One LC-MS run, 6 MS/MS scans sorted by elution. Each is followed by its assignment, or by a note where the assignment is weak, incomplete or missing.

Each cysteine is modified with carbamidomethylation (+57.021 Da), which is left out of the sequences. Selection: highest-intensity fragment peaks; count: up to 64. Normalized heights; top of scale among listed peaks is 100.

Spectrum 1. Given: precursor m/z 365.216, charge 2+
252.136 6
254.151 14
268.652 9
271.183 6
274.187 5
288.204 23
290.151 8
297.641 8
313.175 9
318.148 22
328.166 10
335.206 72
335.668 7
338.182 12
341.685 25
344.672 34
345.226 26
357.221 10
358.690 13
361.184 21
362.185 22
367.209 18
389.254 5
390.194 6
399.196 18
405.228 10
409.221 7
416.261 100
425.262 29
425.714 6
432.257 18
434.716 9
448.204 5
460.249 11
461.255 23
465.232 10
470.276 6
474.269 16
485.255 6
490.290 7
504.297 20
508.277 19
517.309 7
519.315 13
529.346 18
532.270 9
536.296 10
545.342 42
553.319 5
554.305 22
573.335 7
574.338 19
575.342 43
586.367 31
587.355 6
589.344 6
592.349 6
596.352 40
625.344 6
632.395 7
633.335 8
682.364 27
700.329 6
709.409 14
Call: unassigned

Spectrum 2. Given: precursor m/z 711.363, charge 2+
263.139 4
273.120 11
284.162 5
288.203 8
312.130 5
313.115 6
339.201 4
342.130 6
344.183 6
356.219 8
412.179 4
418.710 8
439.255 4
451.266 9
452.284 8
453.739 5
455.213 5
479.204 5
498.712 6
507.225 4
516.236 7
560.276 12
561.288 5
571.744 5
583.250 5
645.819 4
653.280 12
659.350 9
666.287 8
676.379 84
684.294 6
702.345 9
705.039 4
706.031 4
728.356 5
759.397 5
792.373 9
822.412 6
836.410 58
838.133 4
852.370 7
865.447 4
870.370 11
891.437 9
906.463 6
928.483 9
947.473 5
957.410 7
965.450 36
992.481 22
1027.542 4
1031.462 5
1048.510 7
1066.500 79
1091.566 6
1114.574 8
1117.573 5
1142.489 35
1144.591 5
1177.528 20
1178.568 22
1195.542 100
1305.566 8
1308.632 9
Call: no peptide assigned

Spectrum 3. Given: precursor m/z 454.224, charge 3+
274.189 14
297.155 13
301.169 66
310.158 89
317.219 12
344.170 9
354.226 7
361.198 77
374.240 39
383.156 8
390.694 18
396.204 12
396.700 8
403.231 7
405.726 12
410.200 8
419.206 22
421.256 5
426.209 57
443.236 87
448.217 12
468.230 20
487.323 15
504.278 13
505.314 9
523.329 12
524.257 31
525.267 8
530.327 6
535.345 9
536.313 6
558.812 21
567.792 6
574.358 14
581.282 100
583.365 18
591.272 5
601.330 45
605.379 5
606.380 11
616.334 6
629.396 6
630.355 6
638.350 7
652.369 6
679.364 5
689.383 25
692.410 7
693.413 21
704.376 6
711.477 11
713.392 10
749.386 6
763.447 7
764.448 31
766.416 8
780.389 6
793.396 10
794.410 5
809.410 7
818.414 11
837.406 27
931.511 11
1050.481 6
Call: unknown

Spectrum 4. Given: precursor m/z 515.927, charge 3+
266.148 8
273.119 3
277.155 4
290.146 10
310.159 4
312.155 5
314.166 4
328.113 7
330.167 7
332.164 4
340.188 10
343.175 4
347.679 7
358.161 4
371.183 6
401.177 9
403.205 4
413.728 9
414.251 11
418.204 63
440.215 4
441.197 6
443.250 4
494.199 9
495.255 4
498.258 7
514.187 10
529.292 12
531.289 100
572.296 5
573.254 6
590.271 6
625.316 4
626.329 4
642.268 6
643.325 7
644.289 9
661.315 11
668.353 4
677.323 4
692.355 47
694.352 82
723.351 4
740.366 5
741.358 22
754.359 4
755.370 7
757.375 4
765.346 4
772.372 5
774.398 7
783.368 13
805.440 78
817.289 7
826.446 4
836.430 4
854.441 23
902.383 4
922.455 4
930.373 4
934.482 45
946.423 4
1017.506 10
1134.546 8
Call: unidentified

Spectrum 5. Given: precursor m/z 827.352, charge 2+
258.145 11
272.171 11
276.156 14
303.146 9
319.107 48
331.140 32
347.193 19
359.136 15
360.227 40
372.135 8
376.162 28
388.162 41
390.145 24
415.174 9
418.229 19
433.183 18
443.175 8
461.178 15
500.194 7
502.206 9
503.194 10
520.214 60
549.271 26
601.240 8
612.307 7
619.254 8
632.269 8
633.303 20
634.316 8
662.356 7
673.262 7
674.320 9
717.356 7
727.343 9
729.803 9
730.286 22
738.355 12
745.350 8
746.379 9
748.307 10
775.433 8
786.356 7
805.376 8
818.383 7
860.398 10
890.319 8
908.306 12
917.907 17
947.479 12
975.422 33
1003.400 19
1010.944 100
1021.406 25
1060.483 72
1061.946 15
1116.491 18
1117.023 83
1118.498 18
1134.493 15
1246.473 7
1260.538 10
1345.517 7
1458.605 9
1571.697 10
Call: no confident match
A peptide near this m/z would explain some peaks: FVIVADDEDRENEGDLIMAAEK [z=3] - y2 276.156, y3 347.193, b3 360.227, y4 418.229, y5 549.271, y6 662.356, y7 775.433

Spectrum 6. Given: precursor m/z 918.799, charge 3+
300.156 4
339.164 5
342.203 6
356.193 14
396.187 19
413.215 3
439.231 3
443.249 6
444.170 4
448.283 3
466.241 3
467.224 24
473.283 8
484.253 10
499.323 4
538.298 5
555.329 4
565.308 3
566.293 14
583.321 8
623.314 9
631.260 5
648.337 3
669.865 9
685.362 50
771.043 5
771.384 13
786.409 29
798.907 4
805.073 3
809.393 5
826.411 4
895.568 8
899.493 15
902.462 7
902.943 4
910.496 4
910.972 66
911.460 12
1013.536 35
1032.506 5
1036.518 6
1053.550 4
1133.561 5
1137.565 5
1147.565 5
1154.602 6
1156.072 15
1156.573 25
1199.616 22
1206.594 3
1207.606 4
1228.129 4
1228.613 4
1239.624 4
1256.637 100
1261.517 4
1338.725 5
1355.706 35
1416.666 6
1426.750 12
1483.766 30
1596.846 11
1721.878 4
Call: no confident match

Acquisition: Biological source: Myxococcus xanthus. Sample details: material: cells; treatment: biotin 100 µM and cephalexin 35 µg/ml; time: 4 h; medium: 1% CTT liquid medium; extract: streptavidin enrichment of biotinylated proteins, on-bead tryptic digest. Proteins were proteolysed with trypsin. The mass spectrometer used was Orbitrap Exploris 480, with HCD as the fragmentation method.